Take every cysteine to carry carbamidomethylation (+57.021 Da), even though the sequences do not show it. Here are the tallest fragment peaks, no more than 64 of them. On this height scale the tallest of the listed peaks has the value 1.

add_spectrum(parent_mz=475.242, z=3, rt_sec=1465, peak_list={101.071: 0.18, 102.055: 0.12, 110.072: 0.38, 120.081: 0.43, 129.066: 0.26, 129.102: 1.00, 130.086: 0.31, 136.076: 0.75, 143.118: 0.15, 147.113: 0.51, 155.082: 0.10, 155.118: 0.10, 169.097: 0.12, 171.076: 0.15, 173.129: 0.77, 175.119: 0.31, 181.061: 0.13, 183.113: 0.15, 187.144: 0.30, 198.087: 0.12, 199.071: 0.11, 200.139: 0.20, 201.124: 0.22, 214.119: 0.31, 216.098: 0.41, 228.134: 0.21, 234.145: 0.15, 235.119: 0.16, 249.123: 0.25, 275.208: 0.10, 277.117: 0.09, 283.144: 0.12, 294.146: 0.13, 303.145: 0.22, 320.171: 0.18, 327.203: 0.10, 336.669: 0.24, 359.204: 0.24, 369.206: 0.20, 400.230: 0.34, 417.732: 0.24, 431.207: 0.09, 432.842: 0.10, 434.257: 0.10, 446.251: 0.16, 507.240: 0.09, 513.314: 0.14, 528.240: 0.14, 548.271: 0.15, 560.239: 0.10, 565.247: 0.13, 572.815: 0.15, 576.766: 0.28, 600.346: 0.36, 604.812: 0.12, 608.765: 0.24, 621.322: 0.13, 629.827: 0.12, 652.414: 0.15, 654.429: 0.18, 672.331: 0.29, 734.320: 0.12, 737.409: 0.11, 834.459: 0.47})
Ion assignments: 175.119 is y(1) +R; 400.230 is y(3) +PQ; 513.314 is y(4) +L; 600.346 is y(5) +S; 737.409 is y(6) +H; 369.206 is y(6)++; 834.459 is y(7) +P; 417.732 is y(7)++; 548.271 is y(9)++ +NM[+15.9949]; 604.812 is y(10)++ +L; 216.098 is b(2) +TN; 572.815 is y(10)-CH4SO++; 198.087 is b(2)-H2O; 199.071 is b(2)-NH3; 101.071 is imm. Q; 110.072 is imm. H
Likeliest peptide: TNLNM[+15.9949]PHSLPQR [secure, 99%]
Modified residues: oxidation on M5; Molecular formula: C59H98N20O19S; Calculated monoisotopic mass: 1422.7038 Da; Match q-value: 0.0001; Source protein: Ubiquitin-associated and SH3 domain-containing protein B (Ubash3b, Q8BGG7); Protein positions: 406-417; Species: Mus musculus; Observed mass: 1422.704 Da; Residues the ladder does not order: T1-N2, N4-M5, P10-Q11

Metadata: Sample organism: Mus musculus. Conditions of this sample: strain: T. gondii ME49 expressing GFP and luciferase; material: bone marrow-derived dendritic cells; treatment: Toxoplasma gondii infection; time: 2 h post-infection. Protein cleavage by trypsin. Peptides were fragmented with HCD and the spectra were recorded on Q Exactive HF.